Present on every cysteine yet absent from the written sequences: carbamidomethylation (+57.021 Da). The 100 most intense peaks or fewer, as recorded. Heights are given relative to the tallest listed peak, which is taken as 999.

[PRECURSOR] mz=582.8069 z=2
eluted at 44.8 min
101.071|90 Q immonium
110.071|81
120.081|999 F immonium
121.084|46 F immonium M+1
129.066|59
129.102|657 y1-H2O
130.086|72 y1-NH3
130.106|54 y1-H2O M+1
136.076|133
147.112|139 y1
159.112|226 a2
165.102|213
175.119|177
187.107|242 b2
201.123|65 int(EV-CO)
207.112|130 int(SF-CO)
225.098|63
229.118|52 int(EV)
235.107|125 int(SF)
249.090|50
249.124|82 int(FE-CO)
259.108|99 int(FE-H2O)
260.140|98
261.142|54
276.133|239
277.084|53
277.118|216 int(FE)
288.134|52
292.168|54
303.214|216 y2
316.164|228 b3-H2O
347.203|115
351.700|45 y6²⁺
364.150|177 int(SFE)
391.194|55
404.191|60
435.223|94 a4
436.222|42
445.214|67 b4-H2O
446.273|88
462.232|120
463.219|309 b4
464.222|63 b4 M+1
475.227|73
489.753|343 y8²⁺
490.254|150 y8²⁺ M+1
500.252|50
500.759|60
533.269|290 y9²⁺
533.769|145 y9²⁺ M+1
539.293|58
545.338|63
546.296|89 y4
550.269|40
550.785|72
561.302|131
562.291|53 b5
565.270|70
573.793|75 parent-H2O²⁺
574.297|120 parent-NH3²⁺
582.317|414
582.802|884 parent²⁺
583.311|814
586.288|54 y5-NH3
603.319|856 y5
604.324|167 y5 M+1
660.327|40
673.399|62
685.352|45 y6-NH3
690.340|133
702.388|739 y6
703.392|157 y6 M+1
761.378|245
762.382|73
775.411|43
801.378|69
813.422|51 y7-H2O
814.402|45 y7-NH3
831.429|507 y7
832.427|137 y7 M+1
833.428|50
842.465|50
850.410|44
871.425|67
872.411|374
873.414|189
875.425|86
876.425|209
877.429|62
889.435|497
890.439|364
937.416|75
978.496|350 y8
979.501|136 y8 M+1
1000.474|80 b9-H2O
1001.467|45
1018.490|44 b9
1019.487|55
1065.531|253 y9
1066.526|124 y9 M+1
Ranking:
  VSFEVGQDRK (firm)
Molecular formula: C50H81N15O17
Calculated mass: 1163.5935 Da
Cleavages seen: 8 of 9
Measured neutral mass: 1163.599 Da
Stretches of unproven order: Q7-D8
Probably mixed in: M(+15.99)EGCQVVATR, 2+, precursor 583.77. Ions: 175.119 [y1], 277.084 [b2], 347.203 [y3], 446.273 [y4], 545.338 [y5], 673.399 [y6], 833.428 [y7], 1019.487 [y9]

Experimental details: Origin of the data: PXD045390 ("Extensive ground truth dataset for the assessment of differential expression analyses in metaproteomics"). The proteins underwent trypsin digestion. Fragmentation: HCD; instrument: Orbitrap Exploris 480.